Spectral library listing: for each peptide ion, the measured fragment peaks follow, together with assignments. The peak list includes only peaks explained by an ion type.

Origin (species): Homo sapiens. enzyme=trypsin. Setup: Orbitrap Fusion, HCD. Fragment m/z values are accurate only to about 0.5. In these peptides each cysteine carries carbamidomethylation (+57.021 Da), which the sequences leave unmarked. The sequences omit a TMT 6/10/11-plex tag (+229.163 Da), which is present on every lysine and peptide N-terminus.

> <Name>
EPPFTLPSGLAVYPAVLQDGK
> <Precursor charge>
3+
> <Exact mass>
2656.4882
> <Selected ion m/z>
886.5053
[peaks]
359.2  188 [b1]
376.3  174 [y1]
433.3  447 [y2]
548.4  264 [y3]
549.4  107 [y3 13C]
676.4  324 [y4]
677.4  120 [y4 13C]
700.4  227 [b4]
783.5  199 [b5-H2O]
784.6  109 [b5-H2O 13C]
789.5  372 [y5]
790.5  245 [y5 13C]
801.5  349 [b13²⁺ or b5]
888.6  154 [y6]
896.5  127 [b6-H2O]
914.6  999 [b6]
915.6  664 [b6 13C]
1056.7  872 [y8]
1057.7  451 [y8 13C]
1219.7  229 [y9]
1220.8  152 [y9 13C]
Confidence in the match: secure, 99%

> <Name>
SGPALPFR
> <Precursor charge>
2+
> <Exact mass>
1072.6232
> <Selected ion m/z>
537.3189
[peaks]
120.1  98 [immonium F]
175.2  633 [y1]
289.2  98 [a1]
305.2  162 [y2-NH3]
317.3  294 [b1]
346.3  98 [a2]
374.3  231 [b2]
402.2  705 [y3-NH3]
419.2  247 [y3]
528.5  113 [precursor-H2O²⁺]
542.3  777 [b4]
655.4  999 [b5]
656.4  104 [b5 13C]
700.5  154 [y6]
757.5  338 [y7]
871.6  120 [a7]
899.6  145 [b7]
Confidence in the match: secure, 98%

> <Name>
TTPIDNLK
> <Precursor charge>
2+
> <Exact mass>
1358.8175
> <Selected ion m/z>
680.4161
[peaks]
303.3  196 [a1]
331.3  539 [b1]
376.3  999 [y1]
404.3  232 [a2]
432.3  593 [b2]
489.5  217 [y2]
603.5  719 [y3]
671.6  776 [precursor-H2O²⁺]
718.5  274 [y4]
757.5  665 [b5]
871.5  218 [b6]
928.6  884 [y6]
1029.7  274 [y7]
Confidence in the match: secure, 99%